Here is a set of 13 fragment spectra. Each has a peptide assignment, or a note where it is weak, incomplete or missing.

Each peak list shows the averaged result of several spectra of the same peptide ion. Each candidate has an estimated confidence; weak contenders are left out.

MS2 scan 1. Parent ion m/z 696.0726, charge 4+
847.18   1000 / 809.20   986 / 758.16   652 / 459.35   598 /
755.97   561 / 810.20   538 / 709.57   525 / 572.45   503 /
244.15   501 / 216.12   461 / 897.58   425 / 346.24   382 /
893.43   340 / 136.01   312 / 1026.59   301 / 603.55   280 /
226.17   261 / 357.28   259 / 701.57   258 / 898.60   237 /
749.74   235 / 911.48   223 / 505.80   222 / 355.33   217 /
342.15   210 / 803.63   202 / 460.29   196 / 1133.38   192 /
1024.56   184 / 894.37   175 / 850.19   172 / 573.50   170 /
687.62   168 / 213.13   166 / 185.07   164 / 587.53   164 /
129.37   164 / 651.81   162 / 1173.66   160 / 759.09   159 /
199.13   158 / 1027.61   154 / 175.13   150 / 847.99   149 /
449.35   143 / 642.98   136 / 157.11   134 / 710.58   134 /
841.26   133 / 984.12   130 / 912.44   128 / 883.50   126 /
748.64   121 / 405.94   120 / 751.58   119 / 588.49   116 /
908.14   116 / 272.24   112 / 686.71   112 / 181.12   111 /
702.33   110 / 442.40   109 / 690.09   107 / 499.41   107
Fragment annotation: 175.13 -> y1+ | 346.24 -> y3+ | 459.35 -> y4+ | 572.45 -> y5+ | 355.33 -> y6++ | 405.94 -> y7++ | 897.58 -> y8+ | 449.35 -> y8++ | 1026.59 -> y9+ | 1173.66 -> y10+ | 587.53 -> y10++ | 758.16 -> y13++ | 1133.38 -> y20++ | 755.97 -> y20+++ | 809.20 -> y21+++ | 847.18 -> y22+++ | 244.15 -> b2+ | 357.28 -> b3+ | 893.43 -> b7+ | 272.24 -> y2-NH3+ | 226.17 -> b2-H2O+ | 216.12 -> a2+ | 709.57 -> y6+ or y12++ | 136.01 -> imm Y | 460.29 -> y4+ M+1 | 573.50 -> y5+ M+1 | 894.37 -> b7+ M+1 | 898.60 -> y8+ M+1 | 1027.61 -> y9+ M+1
Rank 1: NELC[Carbamidomethyl]YGRGPGYPDEFESTHIIGNR
Probability: 99%
Formula: C120H177N35O40S
Monoisotopic mass: 2780.2613 Da
Intensity explained: 64%

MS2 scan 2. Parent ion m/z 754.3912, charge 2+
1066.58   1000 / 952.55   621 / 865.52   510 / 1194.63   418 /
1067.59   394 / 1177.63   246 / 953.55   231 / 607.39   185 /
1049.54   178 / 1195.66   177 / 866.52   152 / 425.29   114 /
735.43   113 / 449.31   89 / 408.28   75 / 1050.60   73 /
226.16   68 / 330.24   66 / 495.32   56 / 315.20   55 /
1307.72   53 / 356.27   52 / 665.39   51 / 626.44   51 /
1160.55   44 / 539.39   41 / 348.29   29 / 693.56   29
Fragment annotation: 865.52 -> y7+ | 952.55 -> y8+ | 1066.58 -> y9+ | 1194.63 -> y10+ | 1307.72 -> y11+ | 735.43 -> y6-NH3+ | 1049.54 -> y9-NH3+ | 1177.63 -> y10-NH3+ | 425.29 -> b4-NH3+ | 539.39 -> b5-NH3+ | 626.44 -> b6-NH3+ | 866.52 -> y7+ M+1 | 953.55 -> y8+ M+1 | 1050.60 -> y9-NH3+ M+1 | 1067.59 -> y9+ M+1 | 1195.66 -> y10+ M+1
Rank 1: LSIQNSLPSEYTR
Probability: 90%
Formula: C65H106N18O23
Monoisotopic mass: 1506.7678 Da
Intensity explained: 85%

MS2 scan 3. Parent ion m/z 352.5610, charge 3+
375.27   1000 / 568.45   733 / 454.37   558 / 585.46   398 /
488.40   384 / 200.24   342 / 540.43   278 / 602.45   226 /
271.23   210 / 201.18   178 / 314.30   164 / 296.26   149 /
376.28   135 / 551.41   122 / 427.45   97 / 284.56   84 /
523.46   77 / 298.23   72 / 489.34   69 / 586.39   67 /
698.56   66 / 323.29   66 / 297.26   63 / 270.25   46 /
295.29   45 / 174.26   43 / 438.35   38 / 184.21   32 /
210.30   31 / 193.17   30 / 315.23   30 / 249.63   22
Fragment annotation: 375.27 -> y3+ | 488.40 -> y4+ | 602.45 -> y5+ | 454.37 -> b4+ | 568.45 -> b5+ | 284.56 -> b5++ | 270.25 -> y2-H2O+ | 271.23 -> y2-NH3+ | 210.30 -> b2-H2O+ | 323.29 -> b3-H2O+ | 551.41 -> b5-NH3+ | 200.24 -> a2+ | 540.43 -> a5+ | 376.28 -> y3+ M+1 | 489.34 -> y4+ M+1
Rank 1: RAILNLSLR
Probability: 90%
Formula: C46H86N16O12
Monoisotopic mass: 1054.6611 Da
Intensity explained: 73%
Source protein: Glutamine synthetase, chloroplastic (GLN2, P25462)

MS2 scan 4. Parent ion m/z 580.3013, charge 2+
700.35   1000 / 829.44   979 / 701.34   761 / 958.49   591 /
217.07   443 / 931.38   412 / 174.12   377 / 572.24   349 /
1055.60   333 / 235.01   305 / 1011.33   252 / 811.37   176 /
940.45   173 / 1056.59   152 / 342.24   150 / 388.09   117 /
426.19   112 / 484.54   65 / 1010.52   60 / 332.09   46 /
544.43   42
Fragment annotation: 700.35 -> y6+ | 829.44 -> y7+ | 958.49 -> y8+ | 811.37 -> y7-H2O+ | 940.45 -> y8-H2O+ | 174.12 -> a2+
Rank 1: NSEEEIVAIR
Probability: 90%
Formula: C48H82N14O19
Monoisotopic mass: 1158.5881 Da
Intensity explained: 48%

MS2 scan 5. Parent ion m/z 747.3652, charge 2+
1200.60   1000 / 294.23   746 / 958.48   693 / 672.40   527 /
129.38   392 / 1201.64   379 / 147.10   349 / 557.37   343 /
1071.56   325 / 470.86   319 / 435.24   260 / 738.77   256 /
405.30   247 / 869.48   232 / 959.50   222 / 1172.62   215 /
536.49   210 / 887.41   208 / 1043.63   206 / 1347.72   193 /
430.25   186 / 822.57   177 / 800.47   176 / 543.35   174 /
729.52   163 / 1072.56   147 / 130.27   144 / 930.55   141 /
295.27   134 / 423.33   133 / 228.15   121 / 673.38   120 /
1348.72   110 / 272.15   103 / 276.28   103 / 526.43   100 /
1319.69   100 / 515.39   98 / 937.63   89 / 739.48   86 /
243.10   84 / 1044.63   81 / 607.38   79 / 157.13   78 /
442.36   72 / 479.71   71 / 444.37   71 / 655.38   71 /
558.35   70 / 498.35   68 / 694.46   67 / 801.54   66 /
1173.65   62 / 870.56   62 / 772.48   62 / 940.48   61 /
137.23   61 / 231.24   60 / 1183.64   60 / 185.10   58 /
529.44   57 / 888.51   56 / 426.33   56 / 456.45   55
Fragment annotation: 147.10 -> y1+ | 294.23 -> y2+ | 423.33 -> y3+ | 536.49 -> y4+ | 607.38 -> y5+ | 694.46 -> y6+ | 822.57 -> y8+ | 937.63 -> y9+ | 272.15 -> b2+ | 442.36 -> b4+ | 557.37 -> b5+ | 672.40 -> b6+ | 729.52 -> b7+ | 800.47 -> b8+ | 887.41 -> b9+ | 444.37 -> b9++ | 958.48 -> b10+ | 1071.56 -> b11+ | 1200.60 -> b12+ | 1347.72 -> b13+ | 276.28 -> y2-H2O+ | 405.30 -> y3-H2O+ | 655.38 -> b6-NH3+ | 869.48 -> b9-H2O+ | 940.48 -> b10-H2O+ | 1183.64 -> b12-NH3+ | 529.44 -> a5+ | 772.48 -> a8+ | 930.55 -> a10+ | 1043.63 -> a11+ | 1172.62 -> a12+ | 129.38 -> a1+ or y1-H2O+ | 1319.69 -> y13-H2O+ or a13+ | 738.77 -> prec-H2O++ | 558.35 -> b5+ M+1 | 673.38 -> b6+ M+1 | 801.54 -> b8+ M+1 | 888.51 -> b9+ M+1 | 959.50 -> b10+ M+1 | 1072.56 -> b11+ M+1 | 1201.64 -> b12+ M+1 | 1348.72 -> b13+ M+1
Rank 1: RDVADDGASALEFK
Probability: 99%
Formula: C63H100N18O24
Monoisotopic mass: 1492.7158 Da
Intensity explained: 79%

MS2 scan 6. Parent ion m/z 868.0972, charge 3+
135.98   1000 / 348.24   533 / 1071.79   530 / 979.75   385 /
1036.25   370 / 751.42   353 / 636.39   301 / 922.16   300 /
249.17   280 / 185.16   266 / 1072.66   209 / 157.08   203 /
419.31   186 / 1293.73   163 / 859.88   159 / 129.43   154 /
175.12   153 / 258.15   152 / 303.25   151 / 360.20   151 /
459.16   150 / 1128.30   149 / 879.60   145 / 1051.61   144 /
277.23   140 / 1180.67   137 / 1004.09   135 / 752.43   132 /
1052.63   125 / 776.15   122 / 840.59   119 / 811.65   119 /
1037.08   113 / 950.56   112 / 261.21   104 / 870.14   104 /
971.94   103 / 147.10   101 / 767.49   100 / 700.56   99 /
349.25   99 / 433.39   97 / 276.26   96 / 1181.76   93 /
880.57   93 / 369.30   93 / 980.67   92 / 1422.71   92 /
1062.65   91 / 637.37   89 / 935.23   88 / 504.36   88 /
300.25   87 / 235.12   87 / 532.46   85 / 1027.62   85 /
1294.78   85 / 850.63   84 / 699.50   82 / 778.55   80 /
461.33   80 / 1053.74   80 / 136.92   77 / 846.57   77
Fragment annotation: 147.10 -> y1+ | 276.26 -> y2+ | 636.39 -> y6+ | 751.42 -> y7+ | 879.60 -> y8+ | 950.56 -> y9+ | 1051.61 -> y10+ | 1293.73 -> y12+ | 776.15 -> y14++ | 840.59 -> y15++ | 922.16 -> y16++ | 979.75 -> y17++ | 1036.25 -> y18++ | 1071.79 -> y19++ | 1128.30 -> y20++ | 185.16 -> b2+ | 348.24 -> b3+ | 461.33 -> b4+ | 532.46 -> b5+ | 433.39 -> a4+ | 504.36 -> a5+ | 1180.67 -> y11+ or b10+ | 1422.71 -> y13+ or b12+ | 135.98 -> imm Y | 637.37 -> y6+ M+1 | 752.43 -> y7+ M+1 | 880.57 -> y8+ M+1 | 1294.78 -> y12+ M+1
Rank 1: LAYIALDYEQELETAKN[Deamidated]SSSVEK
Probability: 99%
Formula: C114H180N26O43
Monoisotopic mass: 2601.2698 Da
Intensity explained: 58%

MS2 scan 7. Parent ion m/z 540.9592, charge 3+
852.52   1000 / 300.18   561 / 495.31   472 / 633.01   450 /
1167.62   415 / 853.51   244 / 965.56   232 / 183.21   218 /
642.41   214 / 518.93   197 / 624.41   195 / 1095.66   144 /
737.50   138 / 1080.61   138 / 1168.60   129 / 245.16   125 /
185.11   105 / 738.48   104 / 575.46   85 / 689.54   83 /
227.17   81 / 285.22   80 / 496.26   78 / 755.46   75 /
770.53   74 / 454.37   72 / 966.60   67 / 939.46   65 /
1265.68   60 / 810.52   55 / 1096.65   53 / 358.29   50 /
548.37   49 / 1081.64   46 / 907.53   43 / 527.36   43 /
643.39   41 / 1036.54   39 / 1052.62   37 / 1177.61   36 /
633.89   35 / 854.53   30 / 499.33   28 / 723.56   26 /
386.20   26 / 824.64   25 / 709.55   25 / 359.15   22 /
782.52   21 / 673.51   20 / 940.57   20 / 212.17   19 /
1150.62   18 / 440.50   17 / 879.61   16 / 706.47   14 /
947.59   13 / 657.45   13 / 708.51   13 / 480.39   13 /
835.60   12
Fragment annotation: 1095.66 -> y9+ | 548.37 -> y9++ | 575.46 -> b10++ | 689.54 -> b12++ | 227.17 -> y2-NH3+ | 454.37 -> y4-H2O+ | 183.21 -> a2+ | 1096.65 -> y9+ M+1
Rank 1: LPSDLPLFHEIDPK
Probability: 90%
Formula: C76H117N17O22
Monoisotopic mass: 1619.8559 Da
Intensity explained: 12%

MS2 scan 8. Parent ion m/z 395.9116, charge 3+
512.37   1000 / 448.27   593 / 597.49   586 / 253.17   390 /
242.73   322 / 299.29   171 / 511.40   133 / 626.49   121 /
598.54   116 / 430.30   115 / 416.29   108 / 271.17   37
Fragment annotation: 448.27 -> y4+ | 512.37 -> b4+ | 430.30 -> y4-H2O+ | 253.17 -> b2-NH3+ | 511.40 -> b9-H2O++
Rank 1: LREILIDSVK
Probability: 60%
Also possible: something unlisted (prob. 40%)

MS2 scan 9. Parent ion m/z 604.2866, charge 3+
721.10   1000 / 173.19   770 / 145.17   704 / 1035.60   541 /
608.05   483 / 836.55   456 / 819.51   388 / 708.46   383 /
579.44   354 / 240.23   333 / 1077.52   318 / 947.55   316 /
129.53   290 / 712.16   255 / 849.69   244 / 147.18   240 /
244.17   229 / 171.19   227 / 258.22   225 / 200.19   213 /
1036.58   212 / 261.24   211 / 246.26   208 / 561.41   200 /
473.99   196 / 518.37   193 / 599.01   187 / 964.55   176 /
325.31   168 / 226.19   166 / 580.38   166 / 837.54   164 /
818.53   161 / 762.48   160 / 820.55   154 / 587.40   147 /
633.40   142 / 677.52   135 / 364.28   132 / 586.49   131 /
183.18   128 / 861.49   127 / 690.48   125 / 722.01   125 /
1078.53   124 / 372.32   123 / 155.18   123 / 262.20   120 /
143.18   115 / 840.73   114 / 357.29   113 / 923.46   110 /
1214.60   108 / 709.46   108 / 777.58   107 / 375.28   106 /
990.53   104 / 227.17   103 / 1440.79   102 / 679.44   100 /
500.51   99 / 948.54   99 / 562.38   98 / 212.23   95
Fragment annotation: 147.18 -> y1+ | 261.24 -> y2+ | 518.37 -> y4+ | 633.40 -> y5+ | 762.48 -> y6+ | 861.49 -> y7+ | 990.53 -> y8+ | 1077.52 -> y9+ | 1214.60 -> y10+ | 608.05 -> y10++ | 1440.79 -> y12+ | 721.10 -> y12++ | 777.58 -> y13++ | 849.69 -> y15++ | 171.19 -> b2+ | 258.22 -> b3+ | 244.17 -> y2-NH3+ | 240.23 -> b3-H2O+ | 579.44 -> b6-H2O+ | 143.18 -> a2+ | 712.16 -> b13++ or y12-H2O++ | 580.38 -> b6-H2O+ M+1 | 1078.53 -> y9+ M+1
Rank 1: LGSIPEHSEVEDEQNK
Probability: 99%
Formula: C75H119N21O31
Monoisotopic mass: 1809.8381 Da
Intensity explained: 40%

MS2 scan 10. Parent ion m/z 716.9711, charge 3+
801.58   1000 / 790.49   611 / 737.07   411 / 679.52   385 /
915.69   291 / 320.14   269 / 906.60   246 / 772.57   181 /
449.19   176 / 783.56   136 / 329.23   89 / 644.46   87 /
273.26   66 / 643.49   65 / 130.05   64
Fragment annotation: 790.49 -> y7+ | 679.52 -> y12++ | 737.07 -> y13++ | 801.58 -> y14++ | 915.69 -> y16++ | 320.14 -> b3+ | 449.19 -> b4+ | 273.26 -> y2-NH3+ | 644.46 -> y6-H2O+ | 772.57 -> y7-H2O+ | 906.60 -> y16-H2O++
Rank 1: N[Deamidated]GM[Oxidation]EVEDSEDHVQLSTADR
Probability: 90%
Formula: C84H133N25O39S
Monoisotopic mass: 2147.8913 Da
Intensity explained: 91%

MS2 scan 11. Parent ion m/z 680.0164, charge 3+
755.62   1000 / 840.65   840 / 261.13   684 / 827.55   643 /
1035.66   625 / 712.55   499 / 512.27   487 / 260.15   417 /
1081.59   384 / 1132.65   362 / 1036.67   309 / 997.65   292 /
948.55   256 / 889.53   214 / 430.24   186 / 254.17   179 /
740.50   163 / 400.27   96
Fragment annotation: 260.15 -> y2+ | 712.55 -> y6+ | 827.55 -> y7+ | 1035.66 -> y9+ | 755.62 -> y13++ | 840.65 -> y15++ | 430.24 -> b4+ | 512.27 -> b5-NH3+ | 1036.67 -> y9+ M+1
Rank 1: MVQAVDDMLAHDIPELLK
Probability: 90%
Formula: C89H148N22O28S2
Monoisotopic mass: 2037.0275 Da
Intensity explained: 66%

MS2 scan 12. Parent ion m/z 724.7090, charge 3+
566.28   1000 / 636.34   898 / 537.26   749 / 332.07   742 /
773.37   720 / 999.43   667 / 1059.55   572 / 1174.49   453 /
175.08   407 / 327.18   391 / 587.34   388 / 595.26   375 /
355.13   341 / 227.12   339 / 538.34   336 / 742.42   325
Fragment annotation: 537.26 -> y4+ | 636.34 -> y5+ | 773.37 -> y6+ | 999.43 -> y8+ | 587.34 -> b10++ | 538.34 -> y4+ M+1
Rank 1: LDDIHPFYGDLLHVLYNK
Probability: 60%
Also possible: something unlisted (prob. 40%)

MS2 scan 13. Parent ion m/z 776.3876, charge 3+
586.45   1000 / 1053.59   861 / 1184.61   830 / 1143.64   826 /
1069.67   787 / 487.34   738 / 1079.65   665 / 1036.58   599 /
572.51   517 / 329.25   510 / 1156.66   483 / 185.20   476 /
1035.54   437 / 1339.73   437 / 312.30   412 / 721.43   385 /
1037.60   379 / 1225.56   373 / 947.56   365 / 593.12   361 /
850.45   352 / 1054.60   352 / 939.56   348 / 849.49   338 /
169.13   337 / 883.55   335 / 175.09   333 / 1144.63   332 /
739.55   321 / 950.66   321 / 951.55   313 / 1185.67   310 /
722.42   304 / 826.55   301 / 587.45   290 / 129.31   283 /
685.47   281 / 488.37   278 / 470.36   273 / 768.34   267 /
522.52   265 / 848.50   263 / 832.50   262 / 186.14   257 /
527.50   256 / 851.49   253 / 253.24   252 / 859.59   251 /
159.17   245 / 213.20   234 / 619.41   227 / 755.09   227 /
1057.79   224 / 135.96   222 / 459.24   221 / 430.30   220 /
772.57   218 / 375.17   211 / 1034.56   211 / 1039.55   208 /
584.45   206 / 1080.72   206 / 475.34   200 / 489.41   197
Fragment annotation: 175.09 -> y1+ | 329.25 -> y3+ | 430.30 -> y4+ | 487.34 -> y5+ | 586.45 -> y6+ | 685.47 -> y7+ | 832.50 -> y8+ | 947.56 -> y9+ | 1143.64 -> y11+ | 572.51 -> y11++ | 135.96 -> b2++ | 826.55 -> b7+ | 939.56 -> b8+ | 1053.59 -> b9+ | 527.50 -> b9++ | 1184.61 -> b10+ | 593.12 -> b10++ | 253.24 -> b2-NH3+ | 721.43 -> b6-H2O+ | 1035.54 -> b9-H2O+ | 1036.58 -> b9-NH3+ | 1039.55 -> b19-H2O++ | 470.36 -> b8++ or y5-NH3+ | 739.55 -> b6+ or b13-H2O++ | 488.37 -> y5+ M+1 | 587.45 -> y6+ M+1 | 1037.60 -> b9-NH3+ M+1 | 1054.60 -> b9+ M+1 | 1144.63 -> y11+ M+1 | 1185.67 -> b10+ M+1
Rank 1: LRPQEDSLNMPVDM[Oxidation]VVGTPGR
Probability: 99%
Formula: C97H163N29O33S2
Monoisotopic mass: 2326.1410 Da
Intensity explained: 54%

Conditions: Organism of origin: Zea mays. Fragment ions were generated by HCD. Expect fragment mass errors of up to 0.5 m/z.